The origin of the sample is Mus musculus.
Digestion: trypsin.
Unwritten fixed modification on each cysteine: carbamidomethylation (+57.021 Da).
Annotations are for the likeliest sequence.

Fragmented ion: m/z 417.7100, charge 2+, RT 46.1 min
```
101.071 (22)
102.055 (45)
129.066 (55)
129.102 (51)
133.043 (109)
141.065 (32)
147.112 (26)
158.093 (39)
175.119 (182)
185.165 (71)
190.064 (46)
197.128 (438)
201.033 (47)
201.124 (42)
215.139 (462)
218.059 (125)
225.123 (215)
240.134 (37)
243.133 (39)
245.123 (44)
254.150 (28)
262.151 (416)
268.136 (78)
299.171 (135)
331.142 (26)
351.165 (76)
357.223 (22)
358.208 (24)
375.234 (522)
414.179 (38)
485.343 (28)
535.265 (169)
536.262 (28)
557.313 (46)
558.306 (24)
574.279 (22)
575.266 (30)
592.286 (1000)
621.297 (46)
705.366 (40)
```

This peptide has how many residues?
Length: 7 residues.

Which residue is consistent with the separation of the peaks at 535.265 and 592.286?
The match is glycine (G): gap 57.021, residue mass 57.021.

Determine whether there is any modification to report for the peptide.
No, none to report.

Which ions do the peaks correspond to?
175.119 [y(1)+]; 262.151 [y(2)+]; 375.234 [y(3)+]; 535.265 [y(4)+]; 268.136 [y(4)++]; 592.286 [y(5)+]; 705.366 [y(6)+]; 243.133 [b(2)+]; 158.093 [y(1)-NH3+]; 245.123 [y(2)-NH3+]; 357.223 [y(3)-H2O+]; 358.208 [y(3)-NH3+]; 574.279 [y(5)-H2O+]; 575.266 [y(5)-NH3+]; 225.123 [b(2)-H2O+]; 102.055 [a(1)+]; 215.139 [a(2)+]; 190.064 [internal GC-CO]; 201.124 [internal LS]; 218.059 [internal GC]; 331.142 [internal LGC]; 133.043 [immonium C(cam)]

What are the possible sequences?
{"ELGCLSR": "99%"}